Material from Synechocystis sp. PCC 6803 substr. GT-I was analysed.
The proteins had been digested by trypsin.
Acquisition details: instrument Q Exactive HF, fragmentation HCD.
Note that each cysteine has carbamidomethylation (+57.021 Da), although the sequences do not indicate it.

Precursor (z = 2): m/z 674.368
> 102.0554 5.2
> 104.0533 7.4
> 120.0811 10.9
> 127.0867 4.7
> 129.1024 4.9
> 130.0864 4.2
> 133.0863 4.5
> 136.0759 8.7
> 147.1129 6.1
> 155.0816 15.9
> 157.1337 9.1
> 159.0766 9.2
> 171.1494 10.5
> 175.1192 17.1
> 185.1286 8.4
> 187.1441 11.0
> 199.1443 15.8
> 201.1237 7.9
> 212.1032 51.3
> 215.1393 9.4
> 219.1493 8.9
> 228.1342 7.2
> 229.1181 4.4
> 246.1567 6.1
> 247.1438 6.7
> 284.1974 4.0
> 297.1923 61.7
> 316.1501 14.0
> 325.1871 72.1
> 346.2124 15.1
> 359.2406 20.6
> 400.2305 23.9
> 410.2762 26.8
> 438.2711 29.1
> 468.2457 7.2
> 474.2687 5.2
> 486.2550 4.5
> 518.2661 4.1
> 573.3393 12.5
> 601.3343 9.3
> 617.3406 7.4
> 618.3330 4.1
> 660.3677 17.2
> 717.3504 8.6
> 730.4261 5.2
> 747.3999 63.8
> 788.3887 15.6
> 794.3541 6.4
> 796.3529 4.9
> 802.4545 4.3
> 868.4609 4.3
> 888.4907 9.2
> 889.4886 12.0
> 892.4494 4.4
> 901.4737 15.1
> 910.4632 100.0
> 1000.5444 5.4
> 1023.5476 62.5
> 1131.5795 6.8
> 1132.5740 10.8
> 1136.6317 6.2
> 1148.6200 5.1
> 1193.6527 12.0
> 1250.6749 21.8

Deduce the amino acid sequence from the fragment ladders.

The neutral mass is 1346.721 Da for the 2+ precursor at m/z 674.368.

From a start of water plus a proton (19.018), the y ions read from the C-terminal end:
y1 175.1192: +156.1014 = R
y2 246.1567: +71.0375 = A
y3 359.2406: +113.0839 = L/I
y4 474.2687: +115.0281 = D
y5 573.3393: +99.0706 = V
y6 660.3677: +87.0284 = S
y7 747.3999: +87.0322 = S
y8 910.4632: +163.0633 = Y
y9 1023.5476: +113.0844 = L/I
y10 1136.6317: +113.0841 = L/I
y11 1193.6527: +57.0210 = G
y12 1250.6749: +57.0222 = G
Last y ion to MH+: 97.05 = P

Start at 1.007 (a proton) and follow the b series from the N-terminus:
b2 155.0816: +154.0743 = tentatively G + P, order unknown
b3 212.1032: +57.0216 = G
b4 325.1871: +113.0839 = L/I
b5 438.2711: +113.0840 = L/I
b6 601.3343: +163.0632 = Y

The peptide matched here is PGGLLYSSVDIAR; its mass is calculated as 1346.719 Da. These steps cannot tell L from I.

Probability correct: 0.99
Ion assignments: [(175.1192, "y1"), (246.1567, "y2"), (359.2406, "y3"), (474.2687, "y4"), (573.3393, "y5"), (660.3677, "y6"), (747.3999, "y7"), (910.4632, "y8"), (1023.5476, "y9"), (1136.6317, "y10"), (1193.6527, "y11"), (1250.6749, "y12"), (155.0816, "b2"), (212.1032, "b3"), (325.1871, "b4"), (438.2711, "b5"), (601.3343, "b6"), (892.4494, "y8-H2O"), (127.0867, "a2"), (297.1923, "a4"), (410.2762, "a5"), (157.1337, "IA-CO internal"), (185.1286, "IA internal"), (201.1237, "DI-CO internal"), (228.1342, "GGL internal"), (229.1181, "DI internal"), (284.1974, "GLL internal"), (136.0759, "immonium Y")]